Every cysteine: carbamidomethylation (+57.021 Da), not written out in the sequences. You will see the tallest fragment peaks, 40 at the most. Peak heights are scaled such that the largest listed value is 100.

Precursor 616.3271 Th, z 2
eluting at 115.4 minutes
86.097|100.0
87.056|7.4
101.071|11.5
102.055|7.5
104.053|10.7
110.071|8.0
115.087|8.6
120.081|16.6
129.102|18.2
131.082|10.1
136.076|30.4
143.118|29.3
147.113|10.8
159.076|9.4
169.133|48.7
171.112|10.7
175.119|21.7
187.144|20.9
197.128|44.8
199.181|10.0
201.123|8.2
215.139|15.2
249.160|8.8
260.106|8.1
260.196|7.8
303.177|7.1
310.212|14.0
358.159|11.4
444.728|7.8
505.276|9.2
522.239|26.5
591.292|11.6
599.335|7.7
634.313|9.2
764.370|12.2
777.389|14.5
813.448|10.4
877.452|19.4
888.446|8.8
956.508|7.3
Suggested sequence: ASPVLLEPMM[+15.9949]K
Estimated confidence: weak, 50%
Not ruled out: ASPVLLEPM[+15.9949]MK [weak, 50%]
Too few site-determining ions to place the modification firmly.
Peak identities (top candidate): imm(L/I) 86.097 | y(4)+ 522.239 | y(7)+ 877.452 | y(1)-H2O+ 129.102 | int. PVL 310.212 | y(6)+ 764.370 | y(1)+ 147.113 | imm(M) 104.053 | y(7)-CH4SO+ 813.448 | a(2)+ 131.082 | b(2)+ 159.076 | imm(E) 102.055

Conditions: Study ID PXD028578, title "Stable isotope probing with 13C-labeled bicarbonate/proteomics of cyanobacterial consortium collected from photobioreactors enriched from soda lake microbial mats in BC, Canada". Stable isotope probing with 13C-bicarbonate combined with metaproteomics was used to follow carbon transfer from the cyanobacterium Candidatus Phormidium alkaliphilum to heterotrophic members of an alkaliphilic soda-lake consortium. Cultures from a stirred photobioreactor received 2% 13C bicarbonate under a 16:8 h light:dark cycle. Samples were taken initially and at the end of each day and night over two days. Recorded for this sample: organism: cyanobacterial consortium (Candidatus Phormidium alkaliphilum with heterotrophic bacteria); material: cell pellet; treatment: 13C-bicarbonate (2% 13C); setting: stirred photobioreactor, 16:8 h light:dark. The sample was digested using trypsin. Instrument: Q Exactive, HCD.